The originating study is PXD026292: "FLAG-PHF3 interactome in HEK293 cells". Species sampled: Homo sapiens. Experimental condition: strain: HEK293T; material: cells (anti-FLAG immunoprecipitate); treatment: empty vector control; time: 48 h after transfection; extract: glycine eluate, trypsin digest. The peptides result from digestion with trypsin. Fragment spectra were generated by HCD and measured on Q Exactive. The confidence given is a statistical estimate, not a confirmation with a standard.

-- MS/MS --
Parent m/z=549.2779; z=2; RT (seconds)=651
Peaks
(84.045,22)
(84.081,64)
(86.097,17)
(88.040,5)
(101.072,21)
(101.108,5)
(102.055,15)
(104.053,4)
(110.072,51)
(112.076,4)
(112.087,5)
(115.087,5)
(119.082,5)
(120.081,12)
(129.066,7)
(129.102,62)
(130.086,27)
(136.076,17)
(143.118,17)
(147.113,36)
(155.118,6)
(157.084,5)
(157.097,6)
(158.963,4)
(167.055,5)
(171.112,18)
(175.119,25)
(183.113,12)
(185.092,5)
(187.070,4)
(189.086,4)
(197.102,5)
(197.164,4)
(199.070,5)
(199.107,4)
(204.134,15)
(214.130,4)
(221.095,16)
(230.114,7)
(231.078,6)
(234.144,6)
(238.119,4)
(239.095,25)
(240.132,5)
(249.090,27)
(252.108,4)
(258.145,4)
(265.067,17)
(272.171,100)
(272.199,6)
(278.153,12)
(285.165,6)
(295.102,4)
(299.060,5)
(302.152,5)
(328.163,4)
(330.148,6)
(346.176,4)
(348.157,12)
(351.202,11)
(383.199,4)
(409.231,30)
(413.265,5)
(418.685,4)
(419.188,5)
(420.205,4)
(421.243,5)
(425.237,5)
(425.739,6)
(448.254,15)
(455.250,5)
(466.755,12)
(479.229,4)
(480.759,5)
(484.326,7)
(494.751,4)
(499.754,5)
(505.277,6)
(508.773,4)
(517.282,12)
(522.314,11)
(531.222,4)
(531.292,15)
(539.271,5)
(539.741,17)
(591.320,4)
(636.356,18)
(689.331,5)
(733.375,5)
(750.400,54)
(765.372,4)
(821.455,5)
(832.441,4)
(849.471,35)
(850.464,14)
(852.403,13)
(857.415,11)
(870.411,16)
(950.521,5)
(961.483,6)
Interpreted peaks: 86.097 -> imm(L/I); 104.053 -> imm(M); 110.072 -> imm(H); 112.087 -> imm(R-NH3); 175.119 -> y1; 185.092 -> b2-CH4SO; 221.095 -> a2; 231.078 -> b2-H2O; 249.090 -> b2; 272.171 -> y2; 328.163 -> VNN internal; 330.148 -> b3-H2O; 348.157 -> b3; 409.231 -> y3; 425.237 -> y7(2+); 466.755 -> y8-H2O(2+); 517.282 -> prec-CH4SO(2+); 522.314 -> y4; 636.356 -> y5; 689.331 -> b6; 733.375 -> y6-NH3; 750.400 -> y6; 832.441 -> y7-NH3; 849.471 -> y7; 950.521 -> y8
Top hit: M(ox)TVNNLHPR
Probability: 0.99
Lower-ranked matches: -
PTMs: oxidation on M1 | Chemical formula: C45H76N16O14S | Theoretical neutral mass: 1096.5448 Da | Share of listed intensity explained: 39% | Cleavages seen: 8 of 8 | Source protein: Polymerase delta-interacting protein 3 (POLDIP3, Q9BY77) | Position in protein: 282-290 | Species: Homo sapiens | Residues the ladder does not order: none